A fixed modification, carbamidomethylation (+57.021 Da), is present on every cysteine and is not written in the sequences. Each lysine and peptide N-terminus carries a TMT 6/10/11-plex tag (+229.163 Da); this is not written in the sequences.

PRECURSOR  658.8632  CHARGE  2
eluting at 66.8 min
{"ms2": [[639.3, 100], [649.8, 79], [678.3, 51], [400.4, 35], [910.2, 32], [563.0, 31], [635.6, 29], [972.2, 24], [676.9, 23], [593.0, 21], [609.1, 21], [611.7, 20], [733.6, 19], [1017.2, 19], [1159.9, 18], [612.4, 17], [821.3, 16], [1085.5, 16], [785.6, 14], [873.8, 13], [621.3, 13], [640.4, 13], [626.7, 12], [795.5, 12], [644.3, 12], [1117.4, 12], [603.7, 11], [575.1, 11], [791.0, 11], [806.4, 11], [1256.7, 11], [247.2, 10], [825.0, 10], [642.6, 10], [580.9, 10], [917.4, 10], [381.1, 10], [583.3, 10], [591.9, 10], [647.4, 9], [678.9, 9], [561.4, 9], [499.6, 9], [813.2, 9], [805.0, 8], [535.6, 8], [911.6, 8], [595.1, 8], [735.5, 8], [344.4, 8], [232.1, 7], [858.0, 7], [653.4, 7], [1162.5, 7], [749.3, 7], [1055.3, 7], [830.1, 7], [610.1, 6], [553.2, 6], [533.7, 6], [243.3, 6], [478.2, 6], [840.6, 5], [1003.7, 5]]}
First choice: AVYDFFIGR - 95%
Elemental formula: C61[13C]4H94N13[15N]O15 | Monoisotopic mass: 1315.7128 Da | Precursor mass error: -0.7 ppm | Matched intensity: 37% | Cleavages seen: 5 of 8 | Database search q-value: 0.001 | Protein's organism: Homo sapiens | Peptide ends: one end was not made by the enzyme | Residues whose order the peaks leave open: A1-V2, G8-R9
Fragment assignments: 232.1 is y_2+ | 400.4 is b_2+ | 563.0 is b_3+ | 639.3 is y_5+ | 640.4 is y_5+ isotope | 649.8 is precursor-H2O++ | 678.3 is b_4+ | 917.4 is y_7+ | 972.2 is b_6+ | 1085.5 is b_7+

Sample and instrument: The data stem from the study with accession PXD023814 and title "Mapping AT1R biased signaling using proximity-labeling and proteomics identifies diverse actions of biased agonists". The sample was sourced from Homo sapiens. Experimental condition: material: cells (streptavidin-enriched proximity-labeled proteins); genotype: doxycycline-inducible AT1R-APEX overexpression; extract: biotin-streptavidin enrichment; method: TMT multiplexed labeling, Orbitrap. Protein digestion was performed with trypsin. Method used for fragmentation: CID. MS2 resolution: low (0.5 m/z tolerance).